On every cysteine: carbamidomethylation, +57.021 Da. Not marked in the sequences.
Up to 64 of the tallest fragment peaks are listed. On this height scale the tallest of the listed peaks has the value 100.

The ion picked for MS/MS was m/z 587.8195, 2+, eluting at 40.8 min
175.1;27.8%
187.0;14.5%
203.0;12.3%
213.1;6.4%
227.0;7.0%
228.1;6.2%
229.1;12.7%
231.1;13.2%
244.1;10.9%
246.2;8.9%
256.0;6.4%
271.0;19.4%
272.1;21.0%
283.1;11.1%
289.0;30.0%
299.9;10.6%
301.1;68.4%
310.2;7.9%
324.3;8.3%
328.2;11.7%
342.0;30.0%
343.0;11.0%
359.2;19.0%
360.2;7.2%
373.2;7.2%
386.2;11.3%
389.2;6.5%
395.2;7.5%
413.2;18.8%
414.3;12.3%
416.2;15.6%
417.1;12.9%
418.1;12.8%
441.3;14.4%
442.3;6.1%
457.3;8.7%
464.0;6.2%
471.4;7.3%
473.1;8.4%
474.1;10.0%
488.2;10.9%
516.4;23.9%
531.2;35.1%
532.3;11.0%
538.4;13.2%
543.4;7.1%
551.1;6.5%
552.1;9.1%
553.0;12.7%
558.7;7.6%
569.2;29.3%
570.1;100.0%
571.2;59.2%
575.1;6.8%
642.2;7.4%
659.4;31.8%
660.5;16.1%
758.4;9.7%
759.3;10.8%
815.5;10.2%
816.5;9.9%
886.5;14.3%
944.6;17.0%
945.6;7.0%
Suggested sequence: VMEGVKLENR
Match confidence: very strong
Elemental formula: C49H87N15O16S; Calculated monoisotopic mass: 1173.6176 Da; Cleavages seen: 8 of 9; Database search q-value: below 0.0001; Source protein: Formate acetyltransferase 1 (pflB, P09373); Residues: 58-67; Taxon: Escherichia coli; Measured neutral mass: 1173.624 Da
Annotated peaks:
175.1;27.8% <y_1>
187.0;14.5% <?>
203.0;12.3% <a_2>
213.1;6.4% <b_2-H2O>
227.0;7.0% <?>
228.1;6.2% <?>
229.1;12.7% <?>
231.1;13.2% <b_2>
244.1;10.9% <?>
246.2;8.9% <?>
256.0;6.4% <?>
271.0;19.4% <?>
272.1;21.0% <y_2-NH3>
283.1;11.1% <?>
289.0;30.0% <y_2>
299.9;10.6% <?>
301.1;68.4% <?>
310.2;7.9% <?>
324.3;8.3% <?>
328.2;11.7% <?>
342.0;30.0% <b_3-H2O>
343.0;11.0% <?>
359.2;19.0% <?>
360.2;7.2% <?>
373.2;7.2% <?>
386.2;11.3% <?>
389.2;6.5% <a_4>
395.2;7.5% <?>
413.2;18.8% <?>
414.3;12.3% <?>
416.2;15.6% <?>
417.1;12.9% <?>
418.1;12.8% <?>
441.3;14.4% <?>
442.3;6.1% <?>
457.3;8.7% <?>
464.0;6.2% <?>
471.4;7.3% <?>
473.1;8.4% <?>
474.1;10.0% <?>
488.2;10.9% <?>
516.4;23.9% <b_5>
531.2;35.1% <y_4>
532.3;11.0% <y_4 isotope>
538.4;13.2% <y_9++>
543.4;7.1% <?>
551.1;6.5% <?>
552.1;9.1% <?>
553.0;12.7% <?>
558.7;7.6% <?>
569.2;29.3% <?>
570.1;100.0% <?>
571.2;59.2% <?>
575.1;6.8% <?>
642.2;7.4% <y_5-NH3>
659.4;31.8% <y_5>
660.5;16.1% <y_5 isotope>
758.4;9.7% <y_6>
759.3;10.8% <?>
815.5;10.2% <y_7>
816.5;9.9% <?>
886.5;14.3% <b_8>
944.6;17.0% <y_8>
945.6;7.0% <y_8 isotope>

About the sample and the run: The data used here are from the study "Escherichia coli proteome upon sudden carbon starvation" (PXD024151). Species of origin: Escherichia coli. Experimental condition: material: cells. Digestion enzyme: trypsin. MS instrument: LTQ Orbitrap Elite | fragmentation: CID. Fragment tolerance: 0.5 m/z.